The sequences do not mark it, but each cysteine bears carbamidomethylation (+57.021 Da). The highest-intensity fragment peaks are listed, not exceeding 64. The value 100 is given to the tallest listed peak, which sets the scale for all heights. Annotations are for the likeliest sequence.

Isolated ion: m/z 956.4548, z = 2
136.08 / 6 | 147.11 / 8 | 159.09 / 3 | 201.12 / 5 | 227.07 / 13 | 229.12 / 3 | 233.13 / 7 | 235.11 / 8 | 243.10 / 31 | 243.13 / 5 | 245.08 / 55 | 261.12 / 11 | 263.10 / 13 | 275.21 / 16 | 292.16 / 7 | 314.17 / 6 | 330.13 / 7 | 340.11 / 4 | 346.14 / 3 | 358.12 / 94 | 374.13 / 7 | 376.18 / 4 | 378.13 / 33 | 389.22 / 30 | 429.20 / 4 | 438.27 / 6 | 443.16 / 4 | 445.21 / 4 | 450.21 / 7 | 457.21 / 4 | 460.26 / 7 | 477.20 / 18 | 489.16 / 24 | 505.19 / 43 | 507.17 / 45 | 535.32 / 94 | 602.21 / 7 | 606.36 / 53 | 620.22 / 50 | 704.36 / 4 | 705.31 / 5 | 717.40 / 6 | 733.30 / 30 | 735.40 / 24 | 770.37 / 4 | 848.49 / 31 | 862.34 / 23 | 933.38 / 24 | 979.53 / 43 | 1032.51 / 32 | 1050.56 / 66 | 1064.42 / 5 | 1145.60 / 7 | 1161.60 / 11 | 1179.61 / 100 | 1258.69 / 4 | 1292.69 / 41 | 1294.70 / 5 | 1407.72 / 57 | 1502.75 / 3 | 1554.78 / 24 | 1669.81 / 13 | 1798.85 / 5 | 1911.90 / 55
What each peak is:
- y_1+, 147.11
- y_2+, 275.21
- y_3+, 438.27
- y_4+, 535.32
- y_5+, 606.36
- y_6+, 735.40
- y_7+, 848.49
- y_8+, 979.53
- y_9+, 1050.56
- y_10+, 1179.61
- y_11+, 1292.69
- y_12+, 1407.72
- y_12++, 704.36
- y_13+, 1554.78
- y_14+, 1669.81
- y_15+, 1798.85
- b_2+, 243.10
- b_3+, 358.12
- b_4+, 505.19
- b_5+, 620.22
- b_6+, 733.30
- b_7+, 862.34
- b_8+, 933.38
- b_9+, 1064.42
- y_6-H2O+, 717.40
- y_10-H2O+, 1161.60
- b_3-H2O+, 340.11
- b_5-H2O+, 602.21
- a_3+, 330.13
- a_4+, 477.20
- a_6+, 705.31
- p+, 1911.90
- internal-DI-CO, 201.12
- internal-ED-H2O, 227.07
- internal-DI, 229.12
- internal-PY-CO, 233.13
- internal-DF-CO, 235.11
- internal-IE, 243.13
- internal-ED, 245.08
- internal-PY, 261.12
- internal-DF, 263.10
- internal-YK, 292.16
- internal-IEA, 314.17
- internal-DFD, 378.13
- internal-PYK, 389.22
- internal-DIEA, 429.20
- internal-IEAM, 445.21
- internal-APYK, 460.26
- internal-EDFD, 507.17
- imm(Y), 136.08
Best candidate: [Acetyl]-AEDFDIEAMLEAPYKK
Probability: 0.99
Elemental formula: C86H130N18O29S; Precursor error: -1.1 ppm; Matched intensity: 92%; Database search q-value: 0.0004; Measured neutral mass: 1910.895 Da; Order taken from the database: none

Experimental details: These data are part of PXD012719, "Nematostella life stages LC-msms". The sample was obtained from Nematostella vectensis. The digestion used trypsin. The instrument was Q Exactive. Fragments with a clear isotope pattern were recalculated as singly charged ions.